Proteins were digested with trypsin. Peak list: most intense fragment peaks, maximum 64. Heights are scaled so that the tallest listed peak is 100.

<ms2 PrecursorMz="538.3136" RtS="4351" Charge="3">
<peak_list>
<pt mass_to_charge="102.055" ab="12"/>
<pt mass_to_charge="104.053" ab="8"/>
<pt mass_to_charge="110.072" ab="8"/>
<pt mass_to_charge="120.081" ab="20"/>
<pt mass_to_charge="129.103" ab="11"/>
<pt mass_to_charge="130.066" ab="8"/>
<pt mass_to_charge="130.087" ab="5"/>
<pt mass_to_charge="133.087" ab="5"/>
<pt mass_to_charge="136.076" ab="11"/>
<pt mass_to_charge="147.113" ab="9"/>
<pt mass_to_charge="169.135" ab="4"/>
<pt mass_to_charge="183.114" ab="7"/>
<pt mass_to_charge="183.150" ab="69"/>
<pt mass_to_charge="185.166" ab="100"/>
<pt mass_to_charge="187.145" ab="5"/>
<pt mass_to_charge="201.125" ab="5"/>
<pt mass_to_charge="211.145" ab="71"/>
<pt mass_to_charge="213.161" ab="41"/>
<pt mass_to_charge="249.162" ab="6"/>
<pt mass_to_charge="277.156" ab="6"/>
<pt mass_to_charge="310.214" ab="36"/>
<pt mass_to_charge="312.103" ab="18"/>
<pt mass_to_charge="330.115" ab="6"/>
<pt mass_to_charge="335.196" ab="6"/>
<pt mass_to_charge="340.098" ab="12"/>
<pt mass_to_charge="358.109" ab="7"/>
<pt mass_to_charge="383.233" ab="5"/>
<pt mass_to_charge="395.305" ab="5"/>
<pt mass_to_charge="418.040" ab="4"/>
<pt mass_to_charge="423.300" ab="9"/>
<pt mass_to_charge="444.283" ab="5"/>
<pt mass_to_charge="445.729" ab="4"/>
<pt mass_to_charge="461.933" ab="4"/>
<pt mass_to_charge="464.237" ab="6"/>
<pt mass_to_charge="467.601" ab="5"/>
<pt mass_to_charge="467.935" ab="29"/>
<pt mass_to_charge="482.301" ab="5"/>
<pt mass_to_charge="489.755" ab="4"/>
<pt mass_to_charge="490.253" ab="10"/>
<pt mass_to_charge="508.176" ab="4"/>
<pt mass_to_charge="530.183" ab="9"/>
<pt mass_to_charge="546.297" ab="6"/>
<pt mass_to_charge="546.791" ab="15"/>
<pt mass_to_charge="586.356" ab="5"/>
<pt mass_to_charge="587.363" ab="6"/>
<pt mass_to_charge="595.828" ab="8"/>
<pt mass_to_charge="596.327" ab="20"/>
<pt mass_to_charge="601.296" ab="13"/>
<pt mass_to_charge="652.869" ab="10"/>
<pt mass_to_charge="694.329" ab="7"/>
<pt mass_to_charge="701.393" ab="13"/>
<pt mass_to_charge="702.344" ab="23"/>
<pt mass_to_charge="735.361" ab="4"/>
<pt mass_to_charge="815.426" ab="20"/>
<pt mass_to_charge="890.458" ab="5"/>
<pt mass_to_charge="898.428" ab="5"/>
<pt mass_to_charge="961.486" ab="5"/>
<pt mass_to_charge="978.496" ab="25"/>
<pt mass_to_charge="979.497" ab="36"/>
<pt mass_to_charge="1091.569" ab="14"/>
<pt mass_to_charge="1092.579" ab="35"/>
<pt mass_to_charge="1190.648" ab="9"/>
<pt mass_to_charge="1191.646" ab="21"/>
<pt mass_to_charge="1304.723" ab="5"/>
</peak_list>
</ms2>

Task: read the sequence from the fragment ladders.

Precursor at m/z 538.3136 and 3+, hence neutral mass 1611.919 Da.

Starting from water plus a proton (19.018), the y series reads from the C-terminus:
y1 147.113: +128.095 = K
y3 335.196: +188.083 = a gap that fits S + T (order open)
y4 464.237: +129.041 = E
y5 601.296: +137.059 = H
y6 702.344: +101.048 = T
y7 815.426: +113.082 = L/I
y8 978.496: +163.070 = Y
y9 1091.569: +113.073 = L/I
y10 1190.648: +99.079 = V
Step from the last y ion to MH+: 422.28 = a gap, left open

The b series goes from the N-terminus, and its starting value is a proton (1.007):
b2 213.161: +212.154 = a gap that fits L/I + V (order open)
b3 310.214: +97.053 = P
b4 423.300: +113.086 = L/I

Result: [212.154]PLVLYLTHE[188.083]K, incomplete where a mass is shown. Read L as L or I.

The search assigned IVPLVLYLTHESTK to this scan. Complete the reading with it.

- IV: calculated 212.152, observed 212.154
- ST: calculated 188.080, observed 188.083
The whole peptide comes to 1611.924 Da, against 1611.919 measured.

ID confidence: firm, 99%
Labelled peaks: 147.113 is y1, 335.196 is y3, 464.237 is y4, 601.296 is y5, 702.344 is y6, 815.426 is y7, 978.496 is y8, 489.755 is y8(2+), 1091.569 is y9, 546.297 is y9(2+), 1190.648 is y10, 595.828 is y10(2+), 467.601 is y12(3+), 213.161 is b2, 310.214 is b3, 423.300 is b4, 129.103 is y1-H2O, 130.087 is y1-NH3, 185.166 is a2, 395.305 is a4, 102.055 is imm. E, 110.072 is imm. H, 136.076 is imm. Y